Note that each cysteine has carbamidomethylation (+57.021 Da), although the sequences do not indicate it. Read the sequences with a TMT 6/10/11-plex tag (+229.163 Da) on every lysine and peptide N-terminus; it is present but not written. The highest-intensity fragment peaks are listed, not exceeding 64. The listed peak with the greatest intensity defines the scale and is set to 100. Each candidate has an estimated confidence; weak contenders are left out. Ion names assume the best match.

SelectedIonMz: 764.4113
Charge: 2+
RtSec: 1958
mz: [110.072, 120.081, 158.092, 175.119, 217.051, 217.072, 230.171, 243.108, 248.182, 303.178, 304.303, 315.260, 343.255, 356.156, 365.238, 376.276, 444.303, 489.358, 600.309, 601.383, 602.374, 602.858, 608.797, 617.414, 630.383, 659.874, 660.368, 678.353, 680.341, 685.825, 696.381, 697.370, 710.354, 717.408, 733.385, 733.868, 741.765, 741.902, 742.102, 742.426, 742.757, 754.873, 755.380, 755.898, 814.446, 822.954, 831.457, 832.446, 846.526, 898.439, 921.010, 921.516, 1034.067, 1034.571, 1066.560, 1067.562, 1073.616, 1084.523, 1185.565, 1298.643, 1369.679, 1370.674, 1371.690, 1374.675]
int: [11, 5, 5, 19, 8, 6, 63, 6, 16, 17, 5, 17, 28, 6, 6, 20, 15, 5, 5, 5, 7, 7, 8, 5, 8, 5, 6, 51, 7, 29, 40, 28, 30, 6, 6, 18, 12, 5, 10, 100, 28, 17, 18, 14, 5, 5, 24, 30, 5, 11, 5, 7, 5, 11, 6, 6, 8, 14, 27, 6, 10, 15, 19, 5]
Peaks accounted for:
y1 175.119
y3 303.178
y6 600.309
y7 697.370
y9 898.439
y10 1084.523
y11 1185.565
b1 343.255
b2 444.303
b3 630.383
b4 717.408
b5 831.457
y1-NH3 158.092
y7-NH3 680.341
a1 315.260
p-NH3++ 755.898
cleaved tag 230.171
Possible peptides:
1. ITWSNPPAQ[Deamidated]GAR (prob. 70%)
2. ITWSN[Deamidated]PPAQGAR (prob. 30%)
Protein match: Aspartate aminotransferase, cytoplasmic (Got1, P13221)

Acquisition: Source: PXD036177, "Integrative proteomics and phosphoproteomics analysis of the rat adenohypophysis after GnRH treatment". The sample is from Rattus norvegicus. Sample conditions: material: adenohypophysis; multiplexed conditions: negative control and GnRH (gonadorelin) treated. The peptides come from proteins digested with trypsin. Run on Q Exactive HF, fragmented with HCD.